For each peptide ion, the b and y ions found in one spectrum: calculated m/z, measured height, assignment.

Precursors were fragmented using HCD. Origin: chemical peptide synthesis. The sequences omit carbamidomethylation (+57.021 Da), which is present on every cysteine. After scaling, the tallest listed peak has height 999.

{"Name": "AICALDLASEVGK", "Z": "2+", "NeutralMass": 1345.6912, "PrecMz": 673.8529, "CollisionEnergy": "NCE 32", "mzs": [147.113, 185.128, 204.134, 303.203, 345.159, 416.196, 432.245, 466.258, 519.277, 529.280, 581.792, 590.314, 638.334, 644.307, 703.398, 757.391, 818.425, 828.428, 931.509, 1002.547, 1162.577], "intensities": [60, 430, 440, 330, 949, 380, 140, 30, 450, 50, 170, 529, 20, 130, 440, 20, 999, 30, 899, 659, 629], "ion": ["y1", "b2", "y2", "y3", "b3", "b4", "y4", "y9++", "y5", "b5", "y11++", "y6", "y12++", "b6", "y7", "b7", "y8", "b8", "y9", "y10", "y11"]}

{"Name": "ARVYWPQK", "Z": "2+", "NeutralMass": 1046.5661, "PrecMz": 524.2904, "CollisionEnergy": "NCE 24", "mzs": [147.113, 228.146, 275.171, 327.214, 338.682, 372.224, 387.208, 451.238, 490.277, 558.303, 676.357, 721.367, 773.409, 820.435, 901.468], "intensities": [250, 30, 30, 20, 70, 460, 120, 50, 130, 70, 999, 20, 40, 50, 440], "ion": ["y1", "b2", "y2", "b3", "b5++", "y3", "b6++", "b7++", "b4", "y4", "b5", "y5", "b6", "y6", "b7"]}

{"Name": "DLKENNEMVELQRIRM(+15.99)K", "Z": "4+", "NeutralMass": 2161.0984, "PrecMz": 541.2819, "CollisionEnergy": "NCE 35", "mzs": [147.113, 229.118, 294.148, 357.213, 357.674, 363.878, 396.901, 422.196, 424.250, 440.581, 480.792, 545.313, 594.848, 600.299, 602.638, 645.336, 660.368, 714.342, 724.889, 838.932, 843.384, 903.453], "intensities": [240, 280, 20, 40, 80, 10, 60, 60, 40, 10, 190, 659, 999, 130, 10, 90, 639, 130, 100, 20, 80, 20], "ion": ["y1", "b2", "y2", "b3", "b6++", "y8+++", "y9+++", "b7++", "y6++", "y10+++", "y7++", "y8++", "y9++", "b5", "y14+++", "y15+++", "y10++", "b6", "y11++", "y13++", "b7", "y14++"]}

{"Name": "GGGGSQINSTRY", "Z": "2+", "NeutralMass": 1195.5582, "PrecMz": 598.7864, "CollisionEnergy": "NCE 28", "mzs": [115.050, 172.072, 182.081, 229.093, 316.125, 338.182, 439.230, 441.227, 444.184, 484.743, 508.249, 513.254, 526.262, 541.765, 557.268, 570.276, 640.305, 671.311, 753.389, 758.343, 881.448, 968.480, 1015.492, 1025.501, 1082.522], "intensities": [20, 30, 30, 90, 90, 80, 110, 30, 90, 20, 80, 10, 300, 50, 130, 40, 999, 30, 659, 10, 290, 150, 10, 40, 20], "ion": ["b2", "b3", "y1", "b4", "b5", "y2", "y3", "y7++", "b6", "y8++", "b11++", "y9++", "y4", "y10++", "b7", "y11++", "y5", "b8", "y6", "b9", "y7", "y8", "b11", "y9", "y10"]}

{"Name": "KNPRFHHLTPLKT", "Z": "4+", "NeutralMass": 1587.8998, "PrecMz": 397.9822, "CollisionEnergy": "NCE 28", "mzs": [120.066, 229.652, 243.145, 248.160, 280.176, 306.500, 344.195, 361.245, 377.877, 390.717, 405.248, 410.228, 449.595, 458.297, 459.246, 487.609, 515.788, 559.345, 566.312, 614.839, 671.381, 780.426], "intensities": [483, 209, 16, 387, 32, 113, 64, 81, 177, 338, 48, 97, 97, 596, 999, 97, 193, 177, 193, 48, 97, 48], "ion": ["y1", "y4++", "b2", "y2", "y5++", "b7+++", "b8+++", "y3", "b9+++", "b6++", "y7++", "b10+++", "y11+++", "y4", "b7++", "y12+++", "b8++", "y5", "b9++", "b10++", "b11++", "b6"]}

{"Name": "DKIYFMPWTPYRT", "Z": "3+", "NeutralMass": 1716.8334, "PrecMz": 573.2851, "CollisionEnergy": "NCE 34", "mzs": [120.066, 244.129, 268.645, 276.167, 357.213, 439.230, 448.223, 460.735, 520.277, 526.255, 536.283, 637.330, 667.345, 798.385, 823.410, 895.438, 920.462, 1081.518], "intensities": [120, 110, 280, 30, 90, 110, 10, 140, 80, 10, 999, 440, 200, 190, 150, 30, 200, 10], "ion": ["y1", "b2", "y4++", "y2", "b3", "y3", "b7++", "y7++", "b4", "y8++", "y4", "y5", "b5", "b6", "y6", "b7", "y7", "b8"]}

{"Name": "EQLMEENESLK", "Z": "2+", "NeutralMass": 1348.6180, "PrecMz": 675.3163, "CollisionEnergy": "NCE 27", "mzs": [147.113, 258.108, 260.197, 347.229, 371.193, 476.271, 490.224, 546.766, 590.314, 610.795, 631.276, 719.357, 848.400, 979.440, 1092.524, 1203.520], "intensities": [150, 450, 90, 140, 210, 50, 90, 110, 180, 20, 20, 470, 999, 879, 739, 20], "ion": ["y1", "b2", "y2", "y3", "b3", "y4", "y8++", "y9++", "y5", "y10++", "b5", "y6", "y7", "y8", "y9", "b10"]}

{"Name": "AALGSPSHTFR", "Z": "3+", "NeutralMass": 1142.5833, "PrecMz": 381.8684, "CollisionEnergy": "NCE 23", "mzs": [143.081, 175.119, 256.166, 280.651, 322.187, 324.167, 372.693, 416.209, 423.235, 444.720, 501.262, 536.780, 560.294, 647.326, 744.379, 831.411, 888.432], "intensities": [220, 40, 30, 30, 20, 10, 470, 180, 40, 779, 999, 130, 50, 50, 160, 20, 60], "ion": ["b2", "y1", "b3", "y4++", "y2", "y5++", "y6++", "y7++", "y3", "y8++", "y9++", "y10++", "y4", "y5", "y6", "y7", "y8"]}

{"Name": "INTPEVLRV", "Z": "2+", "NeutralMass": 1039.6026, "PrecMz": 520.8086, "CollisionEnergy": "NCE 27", "mzs": [228.134, 274.187, 329.182, 356.721, 387.271, 407.245, 462.269, 486.340, 615.382, 712.435, 813.483, 927.526], "intensities": [659, 50, 370, 360, 80, 280, 20, 90, 90, 999, 400, 140], "ion": ["b2", "y2", "b3", "y6++", "y3", "y7++", "b8++", "y4", "y5", "y6", "y7", "y8"]}

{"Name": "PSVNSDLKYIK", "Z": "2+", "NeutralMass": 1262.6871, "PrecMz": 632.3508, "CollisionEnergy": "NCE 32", "mzs": [147.113, 185.092, 260.197, 284.160, 398.203, 421.224, 423.260, 433.753, 485.235, 490.774, 502.756, 540.308, 551.355, 559.298, 583.824, 600.262, 664.439, 713.346, 779.466, 841.441, 866.498, 980.541, 1004.505, 1079.609, 1117.589, 1166.642], "intensities": [609, 999, 320, 230, 200, 30, 360, 20, 50, 150, 210, 230, 200, 100, 360, 210, 310, 100, 160, 190, 410, 819, 170, 460, 170, 579], "ion": ["y1", "b2", "y2", "b3", "b4", "b8++", "y3", "y7++", "b5", "y8++", "b9++", "y9++", "y4", "b10++", "y10++", "b6", "y5", "b7", "y6", "b8", "y7", "y8", "b9", "y9", "b10", "y10"]}

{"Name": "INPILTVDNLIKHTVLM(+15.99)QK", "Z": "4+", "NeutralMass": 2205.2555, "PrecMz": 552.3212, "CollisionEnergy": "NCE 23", "mzs": [228.134, 491.293, 590.338, 628.033, 660.383, 670.890, 698.398, 728.403, 777.937, 828.461, 885.003], "intensities": [210, 20, 40, 20, 999, 10, 70, 20, 10, 30, 70], "ion": ["b2", "b13+++", "y15+++", "y16+++", "y17+++", "y11++", "y18+++", "y12++", "y13++", "y14++", "y15++"]}

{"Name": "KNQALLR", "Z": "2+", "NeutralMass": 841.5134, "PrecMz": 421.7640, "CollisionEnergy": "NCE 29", "mzs": [175.119, 243.145, 288.203, 401.287, 472.324, 555.325, 600.383, 668.409, 714.426], "intensities": [250, 20, 110, 100, 250, 20, 380, 10, 999], "ion": ["y1", "b2", "y2", "y3", "y4", "b5", "y5", "b6", "y6"]}

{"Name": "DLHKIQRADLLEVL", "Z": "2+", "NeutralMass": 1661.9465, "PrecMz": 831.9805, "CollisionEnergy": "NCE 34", "mzs": [132.102, 229.118, 231.170, 366.177, 481.780, 494.272, 539.294, 595.836, 607.356, 652.378, 716.899, 717.925, 735.415, 766.433, 891.516, 928.546, 962.553, 1056.605, 1077.580, 1169.689, 1190.664, 1297.784, 1303.748, 1432.791], "intensities": [166, 119, 214, 785, 262, 238, 690, 619, 143, 738, 999, 95, 71, 214, 48, 71, 48, 166, 190, 309, 119, 214, 119, 119], "ion": ["y1", "b2", "y2", "b3", "b8++", "b4", "b9++", "b10++", "b5", "b11++", "b12++", "y12++", "b6", "b13++", "b7", "y8", "b8", "y9", "b9", "y10", "b10", "y11", "b11", "b12"]}

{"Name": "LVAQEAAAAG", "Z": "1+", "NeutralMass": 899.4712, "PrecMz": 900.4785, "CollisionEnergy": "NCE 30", "mzs": [147.076, 213.160, 218.114, 284.197, 360.188, 412.255, 489.230, 541.298, 612.335, 683.372, 754.409, 825.446], "intensities": [91, 863, 79, 590, 125, 511, 114, 715, 715, 999, 818, 216], "ion": ["y2", "b2", "y3", "b3", "y5", "b4", "y6", "b5", "b6", "b7", "b8", "b9"]}